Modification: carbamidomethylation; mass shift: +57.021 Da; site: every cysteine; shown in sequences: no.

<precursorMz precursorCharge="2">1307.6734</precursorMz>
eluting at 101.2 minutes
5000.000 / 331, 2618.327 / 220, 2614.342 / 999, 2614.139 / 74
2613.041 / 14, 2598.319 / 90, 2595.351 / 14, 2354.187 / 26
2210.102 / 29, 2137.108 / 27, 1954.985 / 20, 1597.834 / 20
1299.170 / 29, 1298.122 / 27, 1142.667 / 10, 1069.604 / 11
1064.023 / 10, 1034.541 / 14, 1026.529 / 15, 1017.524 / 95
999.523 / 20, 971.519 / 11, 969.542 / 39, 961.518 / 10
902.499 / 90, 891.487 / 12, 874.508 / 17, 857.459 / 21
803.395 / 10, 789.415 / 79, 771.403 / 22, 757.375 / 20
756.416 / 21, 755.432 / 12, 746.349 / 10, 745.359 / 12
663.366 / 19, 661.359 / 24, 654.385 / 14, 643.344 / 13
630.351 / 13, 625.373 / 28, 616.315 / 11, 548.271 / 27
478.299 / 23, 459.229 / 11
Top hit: LFTEALQVDPSNETVLTMFAIFK
Certainty: 90%
Modified residues: none | Intensity explained: 53% | Bonds covered: 8 of 22 | Precursor neutral mass: 2613.332 Da
Interpreted peaks:
- y4, 478.299
- y5, 625.373
- y6, 756.416
- y7, 857.459
- a8, 874.508
- b8, 902.499
- b9-H2O, 999.523
- b9, 1017.524
- y9, 1069.604
- precursor-NH3++, 1299.170
- y14, 1597.834
- y21, 2354.187
- precursor, 2614.342

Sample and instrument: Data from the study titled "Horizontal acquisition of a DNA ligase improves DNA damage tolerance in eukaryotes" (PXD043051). Sample origin: Adineta vaga. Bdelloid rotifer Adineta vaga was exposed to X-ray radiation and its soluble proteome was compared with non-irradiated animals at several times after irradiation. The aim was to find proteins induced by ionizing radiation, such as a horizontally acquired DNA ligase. For digestion, trypsin was used. The instrument was timsTOF Pro.